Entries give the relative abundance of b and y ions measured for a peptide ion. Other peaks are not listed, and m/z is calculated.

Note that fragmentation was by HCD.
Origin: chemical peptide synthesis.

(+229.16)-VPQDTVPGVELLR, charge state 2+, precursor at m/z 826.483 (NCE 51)
175.119	999	y1
288.203	130	y2
329.239	779	b1
401.287	240	y3
426.291	20	b2
530.330	50	y4
554.350	60	b3
629.398	20	y5
669.377	260	b4
686.420	40	y6
770.425	100	b5
783.472	180	y7
869.493	20	b6
882.541	30	y8
983.588	80	y9
1098.615	20	y10
1323.727	20	y12

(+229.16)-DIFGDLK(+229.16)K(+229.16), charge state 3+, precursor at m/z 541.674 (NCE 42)
345.197	979	b1
367.270	60	y2^2+
376.276	559	y1
423.812	999	y3^2+
458.281	340	b2
481.326	40	y4^2+
509.837	160	y5^2+
583.371	310	y6^2+
605.350	180	b3
624.374	100	b7^2+
639.913	290	y7^2+
662.371	70	b4
777.398	639	b5
846.618	30	y3
890.482	70	b6
1018.666	50	y5
1165.734	30	y6

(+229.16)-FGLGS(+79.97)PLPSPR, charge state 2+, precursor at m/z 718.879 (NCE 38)
175.119	280	y1
272.172	210	y2
359.204	40	y3
377.239	240	b1
434.260	190	b2
456.257	490	y4
547.344	190	b3
569.341	50	y5
604.366	150	b4
666.393	999	y6
981.501	60	b7

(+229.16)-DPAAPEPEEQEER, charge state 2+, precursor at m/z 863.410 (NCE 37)
175.119	180	y1
304.162	170	y2
345.197	999	b1
433.204	20	y3
442.250	60	b2
458.704	20	y7^2+
513.287	270	b3
561.263	120	y4
571.752	10	y9^2+
584.324	400	b4
607.270	10	y10^2+
681.377	20	b5
690.305	130	y5
691.315	30	y12^2+
810.419	250	b6
819.348	10	y6
916.401	420	y7
1036.515	50	b8
1045.443	30	y8
1142.496	430	y9
1165.557	40	b9
1213.533	120	y10
1284.570	50	y11
1293.616	10	b10
1381.623	959	y12
1422.659	20	b11
1551.701	20	b12

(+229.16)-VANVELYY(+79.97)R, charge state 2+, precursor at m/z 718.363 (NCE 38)
175.119	769	y1
329.239	879	b1
400.276	390	b2
418.149	160	y2
514.319	629	b3
581.212	150	y3
613.387	420	b4
694.296	470	y4
742.430	999	b5
823.339	110	y5
855.514	420	b6
922.407	130	y6
1018.577	140	b7
1036.450	160	y7
1107.487	470	y8

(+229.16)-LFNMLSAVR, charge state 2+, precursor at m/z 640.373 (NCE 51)
175.119	789	y1
274.187	70	y2
343.254	539	b1
345.224	60	y3
432.257	60	y4
490.323	380	b2
545.341	40	y5
604.366	999	b3
676.381	30	y6
735.406	270	b4
790.424	30	y7
848.490	60	b5
935.522	20	b6
937.492	30	y8